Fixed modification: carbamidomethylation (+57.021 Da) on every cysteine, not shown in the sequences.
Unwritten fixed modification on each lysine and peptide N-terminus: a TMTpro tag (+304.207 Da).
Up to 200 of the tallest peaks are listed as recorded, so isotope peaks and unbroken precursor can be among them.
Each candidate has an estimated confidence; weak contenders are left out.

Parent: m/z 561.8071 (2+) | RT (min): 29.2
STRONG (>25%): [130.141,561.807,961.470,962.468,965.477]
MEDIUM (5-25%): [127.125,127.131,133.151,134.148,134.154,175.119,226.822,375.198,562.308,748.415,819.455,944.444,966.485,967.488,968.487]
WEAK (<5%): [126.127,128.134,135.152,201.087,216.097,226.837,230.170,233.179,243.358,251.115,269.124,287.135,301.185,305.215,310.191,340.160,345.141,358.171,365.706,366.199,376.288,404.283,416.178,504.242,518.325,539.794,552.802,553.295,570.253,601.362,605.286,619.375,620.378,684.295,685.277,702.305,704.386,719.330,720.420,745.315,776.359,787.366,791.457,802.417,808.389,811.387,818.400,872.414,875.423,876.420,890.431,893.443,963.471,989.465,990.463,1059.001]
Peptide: VNTEAER
Certainty: 99%
Also possible: none found
PTMs: only the fixed ones
Chemical formula: C40[13C]7H80N12[15N]2O17
Monoisotopic mass: 1121.6001 Da
Matched intensity: 58%
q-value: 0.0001
Precursor neutral mass: 1121.600 Da
Peak annotations: 175.119 y1 | 375.198 y3 | 504.242 y4 | 605.286 y5 | 719.330 y6 | 404.283 b1 | 518.325 b2 | 619.375 b3 | 748.415 b4 | 819.455 b5 | 287.135 y2-NH3 | 358.171 y3-NH3 | 702.305 y6-NH3 | 601.362 b3-H2O | 376.288 a1 | 720.420 a4 | 791.457 a5 | 552.802 p-H2O++ | 553.295 p-NH3++ | 561.807 p++ | 345.141 int NTE | 416.178 int NTEA | 305.215 tag ion | 126.127 reporter | 127.125 reporter | 127.131 reporter | 128.134 reporter | 130.141 reporter | 133.151 reporter | 134.148 reporter | 134.154 reporter | 135.152 reporter | 562.308 p++ iso1 | 620.378 b3 iso1

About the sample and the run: The proteins underwent trypsin digestion. Mass spectrometer used: Orbitrap Fusion Lumos.